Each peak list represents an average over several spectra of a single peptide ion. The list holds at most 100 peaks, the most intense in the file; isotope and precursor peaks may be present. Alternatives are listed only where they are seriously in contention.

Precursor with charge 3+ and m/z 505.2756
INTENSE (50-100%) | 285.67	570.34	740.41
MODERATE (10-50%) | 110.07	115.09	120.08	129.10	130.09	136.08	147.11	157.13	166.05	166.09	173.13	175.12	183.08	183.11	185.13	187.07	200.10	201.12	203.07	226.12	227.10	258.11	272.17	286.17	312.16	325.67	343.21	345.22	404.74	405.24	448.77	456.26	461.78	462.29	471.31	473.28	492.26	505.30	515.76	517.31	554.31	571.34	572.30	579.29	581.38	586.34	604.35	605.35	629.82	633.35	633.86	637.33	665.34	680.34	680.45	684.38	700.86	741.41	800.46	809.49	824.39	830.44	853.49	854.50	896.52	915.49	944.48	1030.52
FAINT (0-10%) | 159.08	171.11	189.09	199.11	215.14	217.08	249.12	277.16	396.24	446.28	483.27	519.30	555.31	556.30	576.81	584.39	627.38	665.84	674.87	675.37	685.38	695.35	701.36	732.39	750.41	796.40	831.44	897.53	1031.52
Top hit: KGFLASPENPQGIR
Estimated probability: 0.99
Modified residues: none | Share of listed intensity explained: 31% | Protein match: Biotin sulfoxide reductase (bisC, P20099) | Order taken from the database: K1-L4, P7-E8, G12-I13
Fragment matches: 175.12 y(1), 345.22 y(3), 473.28 y(4), 570.34 y(5), 285.67 y(5)^2, 684.38 y(6), 446.28 b(4), 517.31 b(5), 604.35 b(6), 830.44 b(8), 944.48 b(9), 456.26 y(4)-17, 277.16 y(5)-17^2, 796.40 y(7)-17, 586.34 b(6)-18, 120.08 immonium F, 286.17 y(5)^2 M+1, 571.34 y(5) M+1, 605.35 b(6) M+1, 685.38 y(6) M+1, 831.44 b(8) M+1

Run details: Sample source (organism): Escherichia coli. The experiment used HCD for fragmentation.